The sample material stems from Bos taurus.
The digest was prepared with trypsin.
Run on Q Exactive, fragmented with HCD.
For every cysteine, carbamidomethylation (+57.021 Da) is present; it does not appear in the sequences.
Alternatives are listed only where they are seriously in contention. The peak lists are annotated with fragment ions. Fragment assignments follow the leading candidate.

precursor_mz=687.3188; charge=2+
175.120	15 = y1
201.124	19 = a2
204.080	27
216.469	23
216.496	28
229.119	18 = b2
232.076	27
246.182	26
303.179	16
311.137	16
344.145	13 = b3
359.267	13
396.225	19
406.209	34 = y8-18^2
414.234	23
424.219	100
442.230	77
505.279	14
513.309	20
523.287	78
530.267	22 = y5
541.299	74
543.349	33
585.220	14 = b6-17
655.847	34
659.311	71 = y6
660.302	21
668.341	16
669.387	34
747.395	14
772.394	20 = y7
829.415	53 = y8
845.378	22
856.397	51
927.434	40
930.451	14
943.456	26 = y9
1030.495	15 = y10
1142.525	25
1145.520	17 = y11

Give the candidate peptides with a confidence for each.
LDDSNGIENSGPR [0.99]
Likely co-fragmented peptide: CASQAGMTAYGTR/2 at m/z 687.30, with 232.08 b2 | 668.34 y6 | 856.40 y8 | 927.43 y9 | 1142.53 y11